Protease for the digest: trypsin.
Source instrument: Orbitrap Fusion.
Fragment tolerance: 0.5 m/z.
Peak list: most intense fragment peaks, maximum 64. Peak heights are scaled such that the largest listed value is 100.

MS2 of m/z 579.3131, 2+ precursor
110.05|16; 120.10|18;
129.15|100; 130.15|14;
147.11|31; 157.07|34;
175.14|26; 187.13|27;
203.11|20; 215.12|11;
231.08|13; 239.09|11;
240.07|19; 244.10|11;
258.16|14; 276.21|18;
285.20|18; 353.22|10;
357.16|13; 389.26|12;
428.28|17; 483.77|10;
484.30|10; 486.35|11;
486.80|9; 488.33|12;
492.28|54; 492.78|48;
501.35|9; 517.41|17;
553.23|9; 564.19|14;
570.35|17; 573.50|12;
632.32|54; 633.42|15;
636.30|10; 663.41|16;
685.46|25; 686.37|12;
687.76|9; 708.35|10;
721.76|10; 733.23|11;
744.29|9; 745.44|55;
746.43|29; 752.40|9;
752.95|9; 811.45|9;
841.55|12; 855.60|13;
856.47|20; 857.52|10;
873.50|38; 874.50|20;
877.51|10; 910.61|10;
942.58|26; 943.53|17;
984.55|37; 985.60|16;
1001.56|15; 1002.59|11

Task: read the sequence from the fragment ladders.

Precursor m/z 579.3131, charge 2+, neutral mass 1156.612 Da.

y ladder from the C-terminus, baseline water + proton = 19.018:
y1 147.11: +128.09 = K/Q
y2 276.21: +129.10 = E
y3 389.26: +113.05 = L/I
y4 517.41: +128.15 = K/Q
y5 632.32: +114.91 = D
y6 745.44: +113.12 = L/I
y7 873.50: +128.06 = K/Q
y8 1001.56: +128.06 = K/Q
Intact peptide (MH+) less the final y ion: 156.06 = tentatively R, or G + V, order unknown

b ions, from the N-terminus, starting at a proton (1.007):
b 157.07: +156.06 = tentatively R, or G + V, order unknown
b 285.20: +128.13 = K/Q

What the steps support is [156.06 Da](K/Q)(K/Q)LD(K/Q)LE(K/Q); they leave the rest open. L stands for leucine or isoleucine, which have the same mass.

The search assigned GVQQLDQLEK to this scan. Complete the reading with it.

GV accounts for the 156.06 gap (calc. 156.090).
Its calculated mass is 1156.609 Da, and the precursor gives 1156.612.

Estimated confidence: 99%
Matched peaks: 147.11 = y1 | 276.21 = y2 | 389.26 = y3 | 517.41 = y4 | 632.32 = y5 | 745.44 = y6 | 873.50 = y7 | 1001.56 = y8 | 501.35 = y8^2+ | 157.07 = b2 | 285.20 = b3 | 258.16 = y2-H2O | 856.47 = y7-NH3 | 984.55 = y8-NH3 | 492.28 = y8-H2O^2+ | 752.40 = b7-NH3 | 129.15 = a2 | 570.35 = precursor-H2O^2+ | 633.42 = y5 isotope | 746.43 = y6 isotope | 857.52 = y7-NH3 isotope | 874.50 = y7 isotope | 985.60 = y8-NH3 isotope | 1002.59 = y8 isotope